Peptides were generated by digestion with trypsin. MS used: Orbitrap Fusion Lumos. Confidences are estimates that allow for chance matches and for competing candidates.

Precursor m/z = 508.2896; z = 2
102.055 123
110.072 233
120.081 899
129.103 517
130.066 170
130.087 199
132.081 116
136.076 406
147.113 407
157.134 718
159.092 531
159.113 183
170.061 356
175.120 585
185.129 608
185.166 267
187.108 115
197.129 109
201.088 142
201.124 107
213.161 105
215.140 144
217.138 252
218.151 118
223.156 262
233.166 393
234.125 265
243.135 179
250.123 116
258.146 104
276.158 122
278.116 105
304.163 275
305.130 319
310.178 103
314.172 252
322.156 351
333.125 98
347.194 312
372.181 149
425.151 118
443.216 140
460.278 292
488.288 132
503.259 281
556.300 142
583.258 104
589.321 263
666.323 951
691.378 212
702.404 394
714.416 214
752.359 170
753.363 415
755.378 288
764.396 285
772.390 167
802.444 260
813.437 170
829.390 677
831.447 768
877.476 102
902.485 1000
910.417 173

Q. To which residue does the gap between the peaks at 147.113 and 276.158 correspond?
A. For a gap of 129.045, the match is glutamate (E), with residue mass 129.043.

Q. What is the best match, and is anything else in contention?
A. IAELELAEK (confidence 0.99)

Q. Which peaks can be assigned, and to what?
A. 102.055 immonium E; 129.103 y1-H2O; 130.087 y1-NH3; 147.113 y1; 157.134 a2; 185.129 b2; 258.146 y2-H2O; 276.158 y2; 314.172 b3; 347.194 y3; 372.181 int. ELE; 443.216 int. AELE; 460.278 y4; 556.300 b5; 589.321 y5; 702.404 y6; 813.437 y7-H2O; 831.447 y7; 902.485 y8

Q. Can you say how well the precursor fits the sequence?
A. The theoretical value, m/z 508.2871, yields a relative error of +4.8 ppm.

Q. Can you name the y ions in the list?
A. y1, y2, y3, y4, y5, y6, y7 and y8.